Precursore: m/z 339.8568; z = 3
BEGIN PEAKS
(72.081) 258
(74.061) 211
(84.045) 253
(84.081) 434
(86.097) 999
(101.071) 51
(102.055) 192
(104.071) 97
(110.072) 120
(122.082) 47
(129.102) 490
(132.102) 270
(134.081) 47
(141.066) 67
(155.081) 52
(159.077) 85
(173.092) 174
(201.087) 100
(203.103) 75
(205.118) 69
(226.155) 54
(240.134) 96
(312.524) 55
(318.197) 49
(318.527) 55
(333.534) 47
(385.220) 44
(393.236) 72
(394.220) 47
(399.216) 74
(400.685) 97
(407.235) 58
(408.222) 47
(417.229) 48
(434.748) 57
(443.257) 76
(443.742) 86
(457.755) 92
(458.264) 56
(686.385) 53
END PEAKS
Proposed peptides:
  AEKQTKEAL (high)
Chemical formula: C43H76N12O16
Cleavages seen: 4 of 8
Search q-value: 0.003
Protein match: ATP-binding cassette sub-family F member 1 (ABCF1, Q8NE71)
Residues: 571-579
Observed mass: 1016.549 Da
Residues whose order the peaks leave open: A1-E2, K3-K6
Ion assignments: {"imm. T": 74.061, "imm. E-H2O": 84.045, "imm. K-NH3": 84.081, "imm. L/I": 86.097, "imm. Q": 101.071, "imm. E": 102.055, "y1": 132.102, "a2": 173.092, "b2": 201.087, "b7-H2O++": 399.216, "b7++": 408.222, "y4-NH3": 443.257, "b8++": 443.742, "b6": 686.385}

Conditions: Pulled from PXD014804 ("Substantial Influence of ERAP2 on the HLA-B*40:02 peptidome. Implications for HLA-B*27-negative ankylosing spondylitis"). Species: Homo sapiens. The peptides under study were measured in the absence of a protease digestion step. Peptides were fragmented with HCD and the spectra were recorded on Q Exactive.